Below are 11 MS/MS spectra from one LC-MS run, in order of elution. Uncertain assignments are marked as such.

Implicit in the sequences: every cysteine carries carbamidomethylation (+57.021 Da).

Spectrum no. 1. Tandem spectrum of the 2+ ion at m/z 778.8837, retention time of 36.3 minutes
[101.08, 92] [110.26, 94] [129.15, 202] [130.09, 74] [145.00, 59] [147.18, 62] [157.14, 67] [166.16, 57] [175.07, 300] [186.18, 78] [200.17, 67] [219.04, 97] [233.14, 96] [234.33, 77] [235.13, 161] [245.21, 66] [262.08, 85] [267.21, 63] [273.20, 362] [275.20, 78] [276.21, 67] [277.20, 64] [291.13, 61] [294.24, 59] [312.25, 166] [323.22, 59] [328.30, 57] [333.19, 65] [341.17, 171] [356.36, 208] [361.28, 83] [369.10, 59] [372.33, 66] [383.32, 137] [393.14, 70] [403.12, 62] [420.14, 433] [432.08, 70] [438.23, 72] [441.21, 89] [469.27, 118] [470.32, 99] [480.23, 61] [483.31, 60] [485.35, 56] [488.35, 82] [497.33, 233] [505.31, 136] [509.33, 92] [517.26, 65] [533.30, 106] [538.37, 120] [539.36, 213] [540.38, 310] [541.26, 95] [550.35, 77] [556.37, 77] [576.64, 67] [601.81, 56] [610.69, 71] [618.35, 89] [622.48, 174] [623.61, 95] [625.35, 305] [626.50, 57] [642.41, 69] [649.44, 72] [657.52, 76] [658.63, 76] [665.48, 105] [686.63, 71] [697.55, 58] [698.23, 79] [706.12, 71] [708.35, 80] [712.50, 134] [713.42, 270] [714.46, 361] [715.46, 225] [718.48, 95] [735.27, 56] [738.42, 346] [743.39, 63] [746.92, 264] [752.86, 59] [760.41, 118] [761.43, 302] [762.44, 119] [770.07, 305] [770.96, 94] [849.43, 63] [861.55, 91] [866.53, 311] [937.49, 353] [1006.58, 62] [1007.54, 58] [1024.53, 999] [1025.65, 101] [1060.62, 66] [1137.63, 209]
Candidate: SGQM[+15.9949]ISAQLQNAHR [0.99]
Mods: oxidation on M4
Molecular formula: C62H105N23O22S
Calculated mass: 1555.7525 Da
Intensity explained: 42%
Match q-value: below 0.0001
Neutral mass: 1555.753 Da
Order taken from the database: S1-G2
Fragment matches: 175.07 = y1 +R, 312.25 = y2 +H, 383.32 = y3 +A, 497.33 = y4 +N, 625.35 = y5 +Q, 738.42 = y6 +L, 866.53 = y7 +Q, 937.49 = y8 +A, 469.27 = y8++, 1024.53 = y9 +S, 1137.63 = y10 +I, 145.00 = b2 +SG, 273.20 = b3 +Q, 420.14 = b4 +M[+15.9949], 533.30 = b5 +I, 1060.62 = b10, 157.14 = y1-H2O, 294.24 = y2-H2O, 480.23 = y4-NH3, 849.43 = y7-NH3, 1006.58 = y9-H2O, 403.12 = b4-NH3, 245.21 = a3, 505.31 = a5, 770.07 = precursor-H2O++, 626.50 = y5 iso1, 1025.65 = y9 iso1

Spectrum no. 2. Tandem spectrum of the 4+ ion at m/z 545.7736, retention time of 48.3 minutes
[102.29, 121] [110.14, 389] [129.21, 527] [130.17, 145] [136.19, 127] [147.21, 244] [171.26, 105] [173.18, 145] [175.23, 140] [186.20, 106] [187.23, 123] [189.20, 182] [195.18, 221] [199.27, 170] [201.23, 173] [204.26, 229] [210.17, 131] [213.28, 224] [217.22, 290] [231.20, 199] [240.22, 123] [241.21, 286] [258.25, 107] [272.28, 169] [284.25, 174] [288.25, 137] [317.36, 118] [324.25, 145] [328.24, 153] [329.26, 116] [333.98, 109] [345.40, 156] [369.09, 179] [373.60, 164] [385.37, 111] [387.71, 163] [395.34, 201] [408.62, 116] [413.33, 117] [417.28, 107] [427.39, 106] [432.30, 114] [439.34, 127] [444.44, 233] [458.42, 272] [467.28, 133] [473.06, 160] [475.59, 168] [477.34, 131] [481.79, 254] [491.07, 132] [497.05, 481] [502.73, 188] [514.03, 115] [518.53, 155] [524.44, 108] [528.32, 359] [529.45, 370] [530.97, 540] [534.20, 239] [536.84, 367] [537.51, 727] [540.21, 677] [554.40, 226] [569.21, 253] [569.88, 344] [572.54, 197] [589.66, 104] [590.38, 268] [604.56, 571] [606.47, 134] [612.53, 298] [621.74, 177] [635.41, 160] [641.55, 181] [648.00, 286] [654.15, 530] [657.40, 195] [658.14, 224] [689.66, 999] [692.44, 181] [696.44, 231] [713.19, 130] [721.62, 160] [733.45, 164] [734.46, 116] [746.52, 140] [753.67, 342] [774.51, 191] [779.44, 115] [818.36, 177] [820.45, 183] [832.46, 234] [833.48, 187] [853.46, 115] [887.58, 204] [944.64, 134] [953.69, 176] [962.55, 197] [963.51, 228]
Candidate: EESEAEQAVARPHM[+15.9949]TIIPR [0.99]
Mods: oxidation on M14
Molecular formula: C91H150N28O32S
Calculated mass: 2179.0692 Da
Intensity explained: 19%
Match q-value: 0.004
Neutral mass: 2179.065 Da
Order taken from the database: E1-E4, A5-E6, A10-H13, M14-I16
Fragment matches: 175.23 = y1 +R, 272.28 = y2 +P, 385.37 = y3 +I, 746.52 = y6 +M[+15.9949]TI, 604.56 = y10++, 654.15 = y11++ +V, 689.66 = y12++ +A, 753.67 = y13++ +Q, 853.46 = y15++ +AE, 231.20 = a2, 528.32 = b14+++ or b5-H2O, 110.14 = immonium H

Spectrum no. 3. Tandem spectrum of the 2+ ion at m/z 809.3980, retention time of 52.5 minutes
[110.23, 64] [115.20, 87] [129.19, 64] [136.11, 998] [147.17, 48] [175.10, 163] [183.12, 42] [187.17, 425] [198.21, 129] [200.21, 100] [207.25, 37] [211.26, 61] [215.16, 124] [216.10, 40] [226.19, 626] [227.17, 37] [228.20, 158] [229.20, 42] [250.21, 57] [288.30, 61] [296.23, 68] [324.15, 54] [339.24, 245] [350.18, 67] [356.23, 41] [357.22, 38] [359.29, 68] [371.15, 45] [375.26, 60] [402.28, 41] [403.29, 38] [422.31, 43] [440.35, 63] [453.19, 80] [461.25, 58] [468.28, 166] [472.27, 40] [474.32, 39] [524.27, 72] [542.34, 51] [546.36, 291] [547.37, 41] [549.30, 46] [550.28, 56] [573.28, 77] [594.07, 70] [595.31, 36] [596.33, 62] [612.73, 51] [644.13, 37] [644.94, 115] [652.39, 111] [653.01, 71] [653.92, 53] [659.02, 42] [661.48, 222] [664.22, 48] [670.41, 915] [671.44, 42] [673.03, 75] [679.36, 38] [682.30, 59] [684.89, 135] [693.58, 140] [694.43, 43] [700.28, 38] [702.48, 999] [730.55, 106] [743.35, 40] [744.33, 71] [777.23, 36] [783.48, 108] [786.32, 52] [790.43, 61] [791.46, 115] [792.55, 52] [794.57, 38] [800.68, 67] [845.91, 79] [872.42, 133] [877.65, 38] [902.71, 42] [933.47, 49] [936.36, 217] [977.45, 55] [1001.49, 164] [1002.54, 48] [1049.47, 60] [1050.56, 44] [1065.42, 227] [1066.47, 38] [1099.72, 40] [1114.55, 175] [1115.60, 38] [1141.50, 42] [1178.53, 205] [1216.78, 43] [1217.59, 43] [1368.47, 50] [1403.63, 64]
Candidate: TLPQLEQM[+15.9949]DGNSLR [0.50] / TIPQLEQM[+15.9949]DGNSLR [0.50]
The I/L forms fit the peaks equally well.
Neutral mass: 1616.781 Da
Fragment matches (best match): 175.10 = y1 +R, 288.30 = y2 +L, 375.26 = y3 +S, 546.36 = y5 +GN, 661.48 = y6 +D, 936.36 = y8 +QM[+15.9949], 1065.42 = y9 +E, 1178.53 = y10 +L, 1403.63 = y12 +PQ, 702.48 = y12++, 215.16 = b2 +TL, 440.35 = b4 +PQ, 682.30 = b6 +LE, 472.27 = y4-NH3, 790.43 = y7-H2O, 644.94 = y11-H2O++, 422.31 = b4-H2O, 187.17 = a2, 547.37 = y5 iso1, 1066.47 = y9 iso1

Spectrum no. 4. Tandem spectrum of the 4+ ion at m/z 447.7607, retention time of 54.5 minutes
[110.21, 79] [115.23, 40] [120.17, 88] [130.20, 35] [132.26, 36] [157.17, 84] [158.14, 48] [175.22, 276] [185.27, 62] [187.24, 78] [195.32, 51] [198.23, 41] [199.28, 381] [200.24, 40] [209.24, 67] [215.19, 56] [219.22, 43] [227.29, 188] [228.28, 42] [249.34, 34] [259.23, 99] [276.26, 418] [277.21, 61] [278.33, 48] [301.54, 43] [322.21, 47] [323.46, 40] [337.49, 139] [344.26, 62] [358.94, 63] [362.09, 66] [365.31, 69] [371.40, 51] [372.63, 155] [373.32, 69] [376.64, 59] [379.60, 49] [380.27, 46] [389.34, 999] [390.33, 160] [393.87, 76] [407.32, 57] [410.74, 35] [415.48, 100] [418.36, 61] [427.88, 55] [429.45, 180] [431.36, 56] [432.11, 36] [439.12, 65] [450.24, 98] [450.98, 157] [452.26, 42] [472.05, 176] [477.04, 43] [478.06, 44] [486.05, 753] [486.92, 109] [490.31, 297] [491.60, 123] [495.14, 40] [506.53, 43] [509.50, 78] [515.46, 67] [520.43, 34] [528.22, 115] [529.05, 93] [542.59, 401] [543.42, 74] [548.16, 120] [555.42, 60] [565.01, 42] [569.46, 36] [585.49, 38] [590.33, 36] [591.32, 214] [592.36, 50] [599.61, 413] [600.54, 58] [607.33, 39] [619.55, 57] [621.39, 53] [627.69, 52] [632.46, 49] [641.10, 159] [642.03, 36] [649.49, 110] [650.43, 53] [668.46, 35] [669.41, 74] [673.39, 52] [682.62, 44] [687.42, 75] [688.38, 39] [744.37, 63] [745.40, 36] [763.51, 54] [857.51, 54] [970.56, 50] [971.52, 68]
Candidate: LLAHRPPNALNTTLTR [0.99]
Mods: none
Molecular formula: C78H134N26O22
Calculated mass: 1787.0166 Da
Intensity explained: 50%
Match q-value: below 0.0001
Neutral mass: 1787.014 Da
Order taken from the database: A3-N8, N11-T12
Fragment matches: 175.22 = y1 +R, 276.26 = y2 +T, 389.34 = y3 +L, 490.31 = y4 +T, 227.29 = b2 +LL, 450.24 = b8++, 970.56 = b9 +A, 486.05 = b9++, 542.59 = b10++ +L, 157.17 = y1-H2O, 259.23 = y2-NH3, 687.42 = y6-H2O, 641.10 = b12-H2O++, 199.28 = a2, 591.32 = y5 or b5, 599.61 = y11++ or b11++, 110.21 = immonium H, 390.33 = y3 iso1, 688.38 = y6-H2O iso1

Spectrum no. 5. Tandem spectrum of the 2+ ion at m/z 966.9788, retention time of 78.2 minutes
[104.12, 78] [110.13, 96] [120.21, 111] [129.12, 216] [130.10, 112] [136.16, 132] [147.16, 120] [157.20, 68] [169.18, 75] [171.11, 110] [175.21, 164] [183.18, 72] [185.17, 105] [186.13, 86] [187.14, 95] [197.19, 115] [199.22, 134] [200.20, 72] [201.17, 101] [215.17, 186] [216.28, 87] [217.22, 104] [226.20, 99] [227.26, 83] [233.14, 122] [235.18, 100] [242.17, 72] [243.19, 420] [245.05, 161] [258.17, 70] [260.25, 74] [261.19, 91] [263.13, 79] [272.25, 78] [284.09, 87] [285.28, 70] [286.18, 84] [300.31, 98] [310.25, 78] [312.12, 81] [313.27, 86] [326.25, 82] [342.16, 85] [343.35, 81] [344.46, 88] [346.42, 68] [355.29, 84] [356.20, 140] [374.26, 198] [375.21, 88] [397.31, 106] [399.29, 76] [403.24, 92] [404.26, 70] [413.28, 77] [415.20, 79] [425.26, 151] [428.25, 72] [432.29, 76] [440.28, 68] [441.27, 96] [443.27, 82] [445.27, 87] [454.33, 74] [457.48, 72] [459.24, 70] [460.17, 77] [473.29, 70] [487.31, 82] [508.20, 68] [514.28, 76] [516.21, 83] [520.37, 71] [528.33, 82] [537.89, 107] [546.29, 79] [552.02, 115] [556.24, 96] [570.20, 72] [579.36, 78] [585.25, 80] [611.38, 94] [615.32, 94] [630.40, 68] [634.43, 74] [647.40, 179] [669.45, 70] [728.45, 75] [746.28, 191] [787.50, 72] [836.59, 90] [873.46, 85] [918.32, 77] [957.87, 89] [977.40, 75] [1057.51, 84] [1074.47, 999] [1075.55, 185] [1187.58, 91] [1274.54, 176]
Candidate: ELMITASLPGSGEWGTQR [0.99]
Mods: none
Molecular formula: C83H133N23O28S
Calculated mass: 1931.9411 Da
Intensity explained: 36%
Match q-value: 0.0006
Neutral mass: 1931.943 Da
Order taken from the database: E1-L2, T5-A6, G10-E13, W14-G15, T16-Q17
Fragment matches: 175.21 = y1 +R, 404.26 = y3 +TQ, 647.40 = y5 +WG, 977.40 = y9, 1074.47 = y10 +P, 537.89 = y10++, 1187.58 = y11 +L, 1274.54 = y12 +S, 243.19 = b2 +EL, 374.26 = b3 +M, 487.31 = b4 +I, 746.28 = b7 +TAS, 157.20 = y1-H2O, 286.18 = y2-NH3, 443.27 = y4-H2O, 630.40 = y5-NH3, 1057.51 = y10-NH3, 356.20 = b3-H2O, 728.45 = b7-H2O, 215.17 = a2, 459.24 = a4, 104.12 = immonium M, 1075.55 = y10 iso1

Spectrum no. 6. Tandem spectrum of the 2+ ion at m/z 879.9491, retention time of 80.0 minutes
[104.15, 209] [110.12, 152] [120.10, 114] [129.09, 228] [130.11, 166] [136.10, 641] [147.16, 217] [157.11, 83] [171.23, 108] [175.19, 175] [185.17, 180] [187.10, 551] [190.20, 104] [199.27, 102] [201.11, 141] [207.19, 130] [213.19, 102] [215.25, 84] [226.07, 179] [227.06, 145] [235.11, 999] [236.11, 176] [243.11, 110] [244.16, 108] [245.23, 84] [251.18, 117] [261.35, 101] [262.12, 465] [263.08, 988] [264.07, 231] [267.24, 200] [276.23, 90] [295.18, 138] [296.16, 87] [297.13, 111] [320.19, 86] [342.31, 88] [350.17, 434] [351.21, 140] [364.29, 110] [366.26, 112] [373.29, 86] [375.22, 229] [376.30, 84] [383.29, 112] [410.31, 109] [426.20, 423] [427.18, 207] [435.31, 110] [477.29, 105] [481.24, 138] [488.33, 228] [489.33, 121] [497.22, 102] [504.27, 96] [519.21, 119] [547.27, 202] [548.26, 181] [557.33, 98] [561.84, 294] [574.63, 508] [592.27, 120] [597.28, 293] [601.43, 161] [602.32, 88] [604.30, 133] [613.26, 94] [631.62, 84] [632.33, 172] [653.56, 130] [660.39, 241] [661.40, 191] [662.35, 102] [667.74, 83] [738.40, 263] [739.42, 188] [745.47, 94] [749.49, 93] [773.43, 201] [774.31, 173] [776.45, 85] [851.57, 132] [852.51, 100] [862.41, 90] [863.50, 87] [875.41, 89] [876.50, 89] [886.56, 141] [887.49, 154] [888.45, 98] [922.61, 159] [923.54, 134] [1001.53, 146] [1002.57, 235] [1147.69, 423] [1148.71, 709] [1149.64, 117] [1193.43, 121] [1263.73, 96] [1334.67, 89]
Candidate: MMYADPQALHLLLDK [0.99]
Mods: none
Molecular formula: C79H127N19O22S2
Calculated mass: 1757.8844 Da
Intensity explained: 35%
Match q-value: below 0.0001
Neutral mass: 1757.884 Da
Order taken from the database: P6-Q7
Fragment matches: 147.16 = y1 +K, 262.12 = y2 +D, 375.22 = y3 +L, 488.33 = y4 +L, 601.43 = y5 +L, 738.40 = y6 +H, 851.57 = y7 +L, 922.61 = y8 +A, 1147.69 = y10 +PQ, 574.63 = y10++, 263.08 = b2 +MM, 426.20 = b3 +Y, 497.22 = b4 +A, 129.09 = y1-H2O, 235.11 = a2, 110.12 = immonium H, 136.10 = immonium Y, 376.30 = y3 iso1

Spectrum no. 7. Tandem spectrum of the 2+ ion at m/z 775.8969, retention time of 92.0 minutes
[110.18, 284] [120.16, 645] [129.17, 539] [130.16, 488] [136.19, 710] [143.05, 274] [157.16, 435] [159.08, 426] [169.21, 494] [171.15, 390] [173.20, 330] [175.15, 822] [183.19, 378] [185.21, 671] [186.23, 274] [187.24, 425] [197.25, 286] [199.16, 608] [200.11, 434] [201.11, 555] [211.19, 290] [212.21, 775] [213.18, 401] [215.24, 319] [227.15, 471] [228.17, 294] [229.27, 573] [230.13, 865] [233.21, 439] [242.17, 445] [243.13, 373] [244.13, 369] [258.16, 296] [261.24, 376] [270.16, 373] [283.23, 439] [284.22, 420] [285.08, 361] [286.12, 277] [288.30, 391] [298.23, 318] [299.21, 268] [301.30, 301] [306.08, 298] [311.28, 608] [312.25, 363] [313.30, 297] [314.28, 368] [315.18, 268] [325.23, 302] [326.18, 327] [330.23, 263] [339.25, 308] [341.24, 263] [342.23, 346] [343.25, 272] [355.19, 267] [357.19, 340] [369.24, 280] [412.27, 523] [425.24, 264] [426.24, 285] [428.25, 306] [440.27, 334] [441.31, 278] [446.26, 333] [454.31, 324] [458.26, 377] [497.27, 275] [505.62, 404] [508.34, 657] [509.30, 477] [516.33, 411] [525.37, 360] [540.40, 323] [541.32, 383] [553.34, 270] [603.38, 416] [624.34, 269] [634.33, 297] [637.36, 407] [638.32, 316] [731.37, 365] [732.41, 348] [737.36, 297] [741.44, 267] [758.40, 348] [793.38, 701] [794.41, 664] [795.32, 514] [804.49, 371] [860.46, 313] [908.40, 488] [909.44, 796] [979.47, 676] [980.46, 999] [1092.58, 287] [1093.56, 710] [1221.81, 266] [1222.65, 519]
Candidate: GATVELADGVEGYLR at M+1 [0.90]
Mods: none
Molecular formula: C67H108N18O24
Calculated mass: 1548.7784 Da
Intensity explained: 21%
Neutral mass: 1549.779 Da (M+1 peak)
Order taken from the database: G1-A2, G9-V10, G12-Y13
Fragment matches: 175.15 = y1 +R, 288.30 = y2 +L, 508.34 = y4 +GY, 637.36 = y5 +E, 793.38 = y7 +GV, 908.40 = y8 +D, 979.47 = y9 +A, 1092.58 = y10 +L, 1221.81 = y11 +E, 129.17 = b2 +GA, 230.13 = b3 +T, 458.26 = b5 +VE, 157.16 = y1-H2O, 270.16 = y2-H2O, 440.27 = b5-H2O, 553.34 = b6-H2O, 624.34 = b7-H2O, 136.19 = immonium Y

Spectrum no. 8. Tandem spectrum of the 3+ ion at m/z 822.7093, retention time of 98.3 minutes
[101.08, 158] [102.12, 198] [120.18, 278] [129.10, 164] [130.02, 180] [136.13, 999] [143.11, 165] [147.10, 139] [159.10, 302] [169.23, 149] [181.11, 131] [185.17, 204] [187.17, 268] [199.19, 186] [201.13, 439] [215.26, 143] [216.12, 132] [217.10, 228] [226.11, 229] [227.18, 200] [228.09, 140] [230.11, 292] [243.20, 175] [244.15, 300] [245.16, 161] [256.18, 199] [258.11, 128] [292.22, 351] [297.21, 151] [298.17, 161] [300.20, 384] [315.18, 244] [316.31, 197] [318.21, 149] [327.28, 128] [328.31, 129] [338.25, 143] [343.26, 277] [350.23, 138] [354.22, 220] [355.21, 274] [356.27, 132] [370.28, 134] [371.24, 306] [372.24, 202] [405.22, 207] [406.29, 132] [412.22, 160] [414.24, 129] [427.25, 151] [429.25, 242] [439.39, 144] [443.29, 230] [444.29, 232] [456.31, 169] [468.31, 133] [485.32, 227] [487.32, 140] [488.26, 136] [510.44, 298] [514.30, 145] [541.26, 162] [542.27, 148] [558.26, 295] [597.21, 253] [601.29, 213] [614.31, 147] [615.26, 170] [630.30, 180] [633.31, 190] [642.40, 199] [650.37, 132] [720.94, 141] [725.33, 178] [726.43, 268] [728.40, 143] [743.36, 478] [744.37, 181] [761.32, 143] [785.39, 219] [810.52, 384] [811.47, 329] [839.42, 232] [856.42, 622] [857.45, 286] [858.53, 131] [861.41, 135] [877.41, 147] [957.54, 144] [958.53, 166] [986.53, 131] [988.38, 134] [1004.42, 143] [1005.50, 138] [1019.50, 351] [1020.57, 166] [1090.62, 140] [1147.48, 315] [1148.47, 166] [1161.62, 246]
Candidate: AALNDEELYQIITDTEGEQNEA [0.90]
Mods: none
Molecular formula: C103H160N26O44
Calculated mass: 2465.1082 Da
Intensity explained: 26%
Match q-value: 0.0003
Neutral mass: 2465.106 Da
Order taken from the database: I11-D14, T15-A22
Fragment matches: 877.41 = y8, 143.11 = b2 +AA, 256.18 = b3 +L, 370.28 = b4 +N, 485.32 = b5 +D, 614.31 = b6 +E, 743.36 = b7 +E, 856.42 = b8 +L, 1019.50 = b9 +Y, 1147.48 = b10 +Q, 201.13 = y2-H2O, 725.33 = b7-H2O, 839.42 = b8-NH3, 136.13 = immonium Y, 744.37 = b7 iso1, 857.45 = b8 iso1, 1020.57 = b9 iso1, 1148.47 = b10 iso1

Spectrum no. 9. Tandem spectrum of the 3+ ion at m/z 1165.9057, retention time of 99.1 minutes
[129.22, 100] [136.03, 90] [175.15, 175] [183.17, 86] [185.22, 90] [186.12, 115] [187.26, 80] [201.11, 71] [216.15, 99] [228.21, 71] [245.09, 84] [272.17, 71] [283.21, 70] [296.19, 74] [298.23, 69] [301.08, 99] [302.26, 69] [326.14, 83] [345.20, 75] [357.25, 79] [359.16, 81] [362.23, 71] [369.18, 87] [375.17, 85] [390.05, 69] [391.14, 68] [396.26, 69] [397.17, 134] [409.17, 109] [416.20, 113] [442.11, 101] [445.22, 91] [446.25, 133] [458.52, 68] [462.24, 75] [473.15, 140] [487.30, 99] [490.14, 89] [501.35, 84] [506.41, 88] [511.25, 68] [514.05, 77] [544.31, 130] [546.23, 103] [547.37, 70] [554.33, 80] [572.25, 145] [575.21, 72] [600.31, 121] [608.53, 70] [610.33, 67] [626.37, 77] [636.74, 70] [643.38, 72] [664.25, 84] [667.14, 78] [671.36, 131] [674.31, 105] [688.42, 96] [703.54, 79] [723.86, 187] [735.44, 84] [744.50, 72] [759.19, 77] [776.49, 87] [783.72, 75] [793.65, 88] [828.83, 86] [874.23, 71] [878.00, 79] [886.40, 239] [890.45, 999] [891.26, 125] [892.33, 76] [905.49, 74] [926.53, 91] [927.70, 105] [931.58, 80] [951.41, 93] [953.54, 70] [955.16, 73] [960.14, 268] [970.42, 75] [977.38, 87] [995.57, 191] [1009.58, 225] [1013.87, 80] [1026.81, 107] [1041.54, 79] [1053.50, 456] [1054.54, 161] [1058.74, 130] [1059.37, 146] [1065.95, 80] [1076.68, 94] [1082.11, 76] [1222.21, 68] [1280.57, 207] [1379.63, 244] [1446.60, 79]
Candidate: GQDDAIMEQHHIAPIDM[+15.9949]VVVNLYPFAETVAR [0.99]
Mods: oxidation on M17
Molecular formula: C154H239N41O48S2
Calculated mass: 3494.6963 Da
Intensity explained: 45%
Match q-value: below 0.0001
Neutral mass: 3494.695 Da
Order taken from the database: G1-Q2, M7-I12, N21-L22, F25-A26, V29-A30
Fragment matches: 175.15 = y1 +R, 345.20 = y3 +VA, 446.25 = y4 +T, 575.21 = y5 +E, 397.17 = y7++ +FA, 890.45 = y8 +P, 1053.50 = y9 +Y, 1280.57 = y11 +NL, 1379.63 = y12 +V, 977.38 = y17++, 186.12 = b2 +GQ, 301.08 = b3 +D, 416.20 = b4 +D, 487.30 = b5 +A, 600.31 = b6 +I, 688.42 = b12++, 1446.60 = b13 +A, 723.86 = b13++, 828.83 = b15++ +PI, 886.40 = b16++ +D, 960.14 = b17++ +M[+15.9949], 1009.58 = b18++ +V, 1222.21 = b22++, 228.21 = y2-H2O, 970.42 = b9-H2O, 572.25 = a6, 136.03 = immonium Y, 891.26 = y8 iso1, 1054.54 = y9 iso1

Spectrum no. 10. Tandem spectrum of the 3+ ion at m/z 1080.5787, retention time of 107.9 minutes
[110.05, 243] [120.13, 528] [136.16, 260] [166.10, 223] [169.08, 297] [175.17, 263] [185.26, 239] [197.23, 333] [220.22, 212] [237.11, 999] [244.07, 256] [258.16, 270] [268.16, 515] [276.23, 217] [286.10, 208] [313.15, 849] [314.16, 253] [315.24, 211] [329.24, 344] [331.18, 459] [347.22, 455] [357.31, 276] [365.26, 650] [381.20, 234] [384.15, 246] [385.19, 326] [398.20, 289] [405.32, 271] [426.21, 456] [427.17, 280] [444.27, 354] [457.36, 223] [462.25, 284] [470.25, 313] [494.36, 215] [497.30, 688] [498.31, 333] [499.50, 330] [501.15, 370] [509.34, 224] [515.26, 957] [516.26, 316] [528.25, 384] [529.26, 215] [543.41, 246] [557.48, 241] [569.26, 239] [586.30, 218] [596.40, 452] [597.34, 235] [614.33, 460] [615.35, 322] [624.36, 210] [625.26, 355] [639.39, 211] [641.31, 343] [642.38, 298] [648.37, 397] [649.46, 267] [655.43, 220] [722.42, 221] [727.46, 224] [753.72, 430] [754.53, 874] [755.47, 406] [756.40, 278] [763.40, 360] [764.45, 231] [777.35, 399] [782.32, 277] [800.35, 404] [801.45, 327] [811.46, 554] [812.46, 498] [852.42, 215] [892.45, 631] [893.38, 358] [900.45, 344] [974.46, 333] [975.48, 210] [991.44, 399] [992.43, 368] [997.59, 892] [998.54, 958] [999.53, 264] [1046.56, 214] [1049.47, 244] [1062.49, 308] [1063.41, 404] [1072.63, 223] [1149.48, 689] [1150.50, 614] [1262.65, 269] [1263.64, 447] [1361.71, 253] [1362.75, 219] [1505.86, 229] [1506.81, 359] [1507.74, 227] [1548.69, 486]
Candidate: VHQYLLGYASDLNFLPVALQPHGIGFLEK [0.99]
Mods: none
Molecular formula: C154H231N37O40
Calculated mass: 3238.7179 Da
Intensity explained: 27%
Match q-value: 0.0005
Neutral mass: 3238.714 Da
Order taken from the database: V1-H2, G7-Y8, A9-L15, P16-V17, A18-Q20, G23-L27, E28-K29
Fragment matches: 276.23 = y2 +EK, 763.40 = y7, 900.45 = y8 +H, 997.59 = y9 +P, 655.43 = y12++ +ALQ, 1505.86 = y14 +PV, 753.72 = y14++, 237.11 = b2 +VH, 365.26 = b3 +Q, 528.25 = b4 +Y, 641.31 = b5 +L, 754.53 = b6 +L, 974.46 = b8 +GY, 258.16 = y2-H2O, 347.22 = b3-H2O, 624.36 = b5-NH3 or b11++, 811.46 = b7 or b14++, 110.05 = immonium H, 120.13 = immonium F, 136.16 = immonium Y, 755.47 = b6 iso1, 764.45 = y7 iso1, 975.48 = b8 iso1

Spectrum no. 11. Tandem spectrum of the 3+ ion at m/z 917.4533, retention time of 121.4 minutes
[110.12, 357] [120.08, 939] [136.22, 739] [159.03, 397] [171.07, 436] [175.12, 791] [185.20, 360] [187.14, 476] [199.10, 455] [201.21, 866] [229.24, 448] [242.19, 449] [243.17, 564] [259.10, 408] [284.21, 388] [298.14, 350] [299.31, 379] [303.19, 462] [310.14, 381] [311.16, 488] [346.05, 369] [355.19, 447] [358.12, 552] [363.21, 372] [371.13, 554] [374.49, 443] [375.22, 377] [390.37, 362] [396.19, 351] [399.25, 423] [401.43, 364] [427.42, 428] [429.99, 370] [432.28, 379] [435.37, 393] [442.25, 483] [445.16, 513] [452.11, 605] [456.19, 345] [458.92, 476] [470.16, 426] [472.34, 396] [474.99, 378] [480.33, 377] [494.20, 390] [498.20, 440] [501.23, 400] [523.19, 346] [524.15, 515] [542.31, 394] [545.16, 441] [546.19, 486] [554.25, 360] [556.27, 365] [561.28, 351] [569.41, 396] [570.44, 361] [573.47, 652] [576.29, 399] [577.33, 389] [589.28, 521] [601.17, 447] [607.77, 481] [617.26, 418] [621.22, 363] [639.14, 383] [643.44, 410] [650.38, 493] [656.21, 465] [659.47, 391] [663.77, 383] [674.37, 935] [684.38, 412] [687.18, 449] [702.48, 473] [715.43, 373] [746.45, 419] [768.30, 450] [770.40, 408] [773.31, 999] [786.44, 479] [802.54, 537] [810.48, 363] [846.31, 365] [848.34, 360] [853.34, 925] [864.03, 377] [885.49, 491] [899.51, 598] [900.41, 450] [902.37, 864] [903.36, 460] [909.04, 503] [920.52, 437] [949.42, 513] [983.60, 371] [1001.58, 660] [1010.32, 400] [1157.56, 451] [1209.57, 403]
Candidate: VAIAMSDASTGVLMGNGSSITQNIAADR [0.85]
Mods: none
Molecular formula: C112H192N34O42S2
Calculated mass: 2749.3375 Da
Intensity explained: 13%
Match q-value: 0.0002
Neutral mass: 2749.338 Da
Order taken from the database: V1-A2, M5-S6, D7-S9, T10-M14, G15-S19, I20-Q22, N23-I24, A25-D27
Fragment matches: 175.12 = y1 +R, 432.28 = y4 +AAD, 659.47 = y6 +NI, 1001.58 = y9 +ITQ, 702.48 = y14++, 171.07 = b2 +VA, 284.21 = b3 +I, 355.19 = b4 +A, 573.47 = b6 +MS, 846.31 = b9 +DAS, 674.37 = b14++

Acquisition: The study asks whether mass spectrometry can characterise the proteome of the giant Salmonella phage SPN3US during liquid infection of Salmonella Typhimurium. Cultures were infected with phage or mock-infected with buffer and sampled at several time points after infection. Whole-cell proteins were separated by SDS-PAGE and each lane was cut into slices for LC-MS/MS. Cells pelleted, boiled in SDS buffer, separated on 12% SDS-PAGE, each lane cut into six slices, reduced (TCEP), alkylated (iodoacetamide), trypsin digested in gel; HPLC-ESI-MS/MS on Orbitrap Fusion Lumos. Sample details: organism: Salmonella enterica serovar Typhimurium; material: cells; medium: M9CA medium with glucose. For digestion, trypsin was used. The peptides were measured on Orbitrap Fusion Lumos. Fragment tolerance: 0.5 m/z.